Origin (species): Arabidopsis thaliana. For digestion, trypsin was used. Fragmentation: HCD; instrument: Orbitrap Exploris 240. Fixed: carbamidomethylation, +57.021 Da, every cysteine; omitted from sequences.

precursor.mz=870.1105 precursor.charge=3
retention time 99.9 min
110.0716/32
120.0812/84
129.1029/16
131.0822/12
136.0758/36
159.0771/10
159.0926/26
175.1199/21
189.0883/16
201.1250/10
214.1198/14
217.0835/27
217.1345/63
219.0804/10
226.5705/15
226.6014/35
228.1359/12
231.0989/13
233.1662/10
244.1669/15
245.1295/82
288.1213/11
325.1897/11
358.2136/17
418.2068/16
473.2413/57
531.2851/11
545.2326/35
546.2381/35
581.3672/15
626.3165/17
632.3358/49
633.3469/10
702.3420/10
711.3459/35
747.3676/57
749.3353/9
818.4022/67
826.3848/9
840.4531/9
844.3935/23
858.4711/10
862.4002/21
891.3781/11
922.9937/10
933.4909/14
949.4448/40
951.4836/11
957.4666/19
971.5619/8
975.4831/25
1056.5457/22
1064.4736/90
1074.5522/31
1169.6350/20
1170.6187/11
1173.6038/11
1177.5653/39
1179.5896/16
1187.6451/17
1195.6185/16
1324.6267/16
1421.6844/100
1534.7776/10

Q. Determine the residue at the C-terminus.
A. R = arginine.

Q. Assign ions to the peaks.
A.
  120.0812 imm F
  131.0822 int. GT-CO
  136.0758 imm Y
  159.0771 int. GT
  175.1199 y1
  189.0883 a2
  217.0835 b2
  217.1345 int. PF-CO
  228.1359 int. LN
  245.1295 int. PF
  288.1213 int. ADT
  358.2136 int. IPF
  418.2068 y3
  473.2413 int. PFID
  531.2851 y4
  581.3672 int. PGTLLV
  632.3358 y5
  702.3420 y12-H2O^2
  711.3459 y12^2
  747.3676 y6
  818.4022 y7
  844.3935 b9-H2O
  862.4002 b9
  949.4448 y8
  957.4666 b10-H2O
  975.4831 b10
  1056.5457 b11-H2O
  1064.4736 y9
  1074.5522 b11
  1169.6350 b12-H2O
  1177.5653 y10
  1187.6451 b12
  1324.6267 y11
  1421.6844 y12
  1534.7776 y13

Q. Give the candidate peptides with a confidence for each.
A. SEYGGPGTLLVIPFIDMADTLNER 99%

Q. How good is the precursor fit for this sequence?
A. Error +7.9 ppm vs. calculated m/z 870.1036.

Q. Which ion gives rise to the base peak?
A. For m/z 1421.6844, the assignment is y12: the last 12 residues (PFIDMADTLNER), charge 1+.

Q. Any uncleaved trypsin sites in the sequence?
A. There are none.